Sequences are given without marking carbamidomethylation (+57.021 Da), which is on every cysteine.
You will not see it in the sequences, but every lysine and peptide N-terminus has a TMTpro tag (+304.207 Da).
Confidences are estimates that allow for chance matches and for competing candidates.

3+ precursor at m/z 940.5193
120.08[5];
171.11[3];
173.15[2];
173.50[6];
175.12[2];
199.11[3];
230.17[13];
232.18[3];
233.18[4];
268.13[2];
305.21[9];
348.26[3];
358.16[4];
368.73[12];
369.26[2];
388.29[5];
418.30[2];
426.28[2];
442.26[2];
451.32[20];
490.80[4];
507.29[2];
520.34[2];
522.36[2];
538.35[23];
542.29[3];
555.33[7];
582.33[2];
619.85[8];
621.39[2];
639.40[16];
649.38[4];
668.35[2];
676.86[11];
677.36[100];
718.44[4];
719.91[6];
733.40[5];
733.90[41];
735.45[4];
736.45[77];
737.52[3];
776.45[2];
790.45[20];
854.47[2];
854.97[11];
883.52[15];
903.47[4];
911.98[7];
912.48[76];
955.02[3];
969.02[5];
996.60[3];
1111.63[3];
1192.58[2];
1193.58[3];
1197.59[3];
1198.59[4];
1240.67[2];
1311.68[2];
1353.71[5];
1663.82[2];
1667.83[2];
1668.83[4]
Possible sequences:
#1 KNEEEDIIEDLFPTSK (99%)
Elemental formula: C107[13C]21H206N22[15N]6O41
Monoisotopic mass: 2818.5422 Da
Bonds covered: 15 of 15
Species: Rattus norvegicus
Measured neutral mass: 2818.536 Da
Order not fixed by the main ion series: none
Peak assignments:
120.08[5] <Imm-F>;
171.11[3] <internal-PT-CO>;
173.15[2] <n/a>;
173.50[6] <n/a>;
175.12[2] <n/a>;
199.11[3] <internal-PT>;
230.17[13] <n/a>;
232.18[3] <n/a>;
233.18[4] <n/a>;
268.13[2] <n/a>;
305.21[9] <intact tag>;
348.26[3] <n/a>;
358.16[4] <internal-EDI>;
368.73[12] <y4++>;
369.26[2] <b1++>;
388.29[5] <n/a>;
418.30[2] <n/a>;
426.28[2] <b2++>;
442.26[2] <y5++>;
451.32[20] <y1>;
490.80[4] <b3++>;
507.29[2] <n/a>;
520.34[2] <y2-H2O>;
522.36[2] <n/a>;
538.35[23] <y2>;
542.29[3] <n/a>;
555.33[7] <b4++>;
582.33[2] <n/a>;
619.85[8] <b5++>;
621.39[2] <y3-H2O>;
639.40[16] <y3>;
649.38[4] <n/a>;
668.35[2] <b6-H2O++>;
676.86[11] <n/a>;
677.36[100] <b6++>;
718.44[4] <y4-H2O>;
719.91[6] <n/a>;
733.40[5] <n/a>;
733.90[41] <b7++>;
735.45[4] <n/a>;
736.45[77] <y4>;
737.52[3] <b1>;
776.45[2] <n/a>;
790.45[20] <b8++>;
854.47[2] <n/a>;
854.97[11] <b9++>;
883.52[15] <y5>;
903.47[4] <b10-H2O++>;
911.98[7] <n/a>;
912.48[76] <b10++>;
955.02[3] <n/a>;
969.02[5] <b11++>;
996.60[3] <y6>;
1111.63[3] <y7>;
1192.58[2] <n/a>;
1193.58[3] <n/a>;
1197.59[3] <n/a>;
1198.59[4] <n/a>;
1240.67[2] <y8>;
1311.68[2] <n/a>;
1353.71[5] <b6>;
1663.82[2] <n/a>;
1667.83[2] <n/a>;
1668.83[4] <n/a>

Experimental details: Source organism: Rattus norvegicus. Recorded for this sample: material: whole brain. Enzyme used for proteolysis: trypsin. Run on Orbitrap Fusion, fragmented with HCD.